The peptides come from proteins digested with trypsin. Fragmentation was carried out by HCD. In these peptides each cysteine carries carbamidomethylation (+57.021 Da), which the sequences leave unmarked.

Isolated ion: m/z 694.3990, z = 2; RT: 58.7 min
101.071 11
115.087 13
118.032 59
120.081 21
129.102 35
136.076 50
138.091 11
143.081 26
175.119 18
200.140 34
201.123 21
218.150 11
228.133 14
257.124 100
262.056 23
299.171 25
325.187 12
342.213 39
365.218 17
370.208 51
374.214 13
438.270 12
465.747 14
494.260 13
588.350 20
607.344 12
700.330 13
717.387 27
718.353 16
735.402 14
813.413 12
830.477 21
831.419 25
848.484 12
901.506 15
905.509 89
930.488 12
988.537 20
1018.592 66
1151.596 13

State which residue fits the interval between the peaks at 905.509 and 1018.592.
A difference of 113.083 is observed; it matches leucine or isoleucine (L/I), residue mass 113.084.

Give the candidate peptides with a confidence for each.
AANIIGIQIEFAK, firm

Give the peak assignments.
m/z 101.071: imm(Q)
m/z 115.087: a2
m/z 120.081: imm(F)
m/z 129.102: y1-H2O
m/z 143.081: b2
m/z 200.140: y2-H2O
m/z 201.123: y2-NH3
m/z 218.150: y2
m/z 228.133: internal-NI
m/z 257.124: b3
m/z 299.171: internal-ANI
m/z 342.213: a4
m/z 365.218: y3
m/z 370.208: b4
m/z 494.260: y4
m/z 607.344: y5
m/z 717.387: y6-H2O
m/z 735.402: y6
m/z 830.477: y7-H2O
m/z 848.484: y7
m/z 905.509: y8
m/z 1018.592: y9

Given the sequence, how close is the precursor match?
m/z (calc) = 694.4008; error = -2.6 ppm.

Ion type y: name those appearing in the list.
y2, y3, y4, y5, y6, y7, y8 and y9.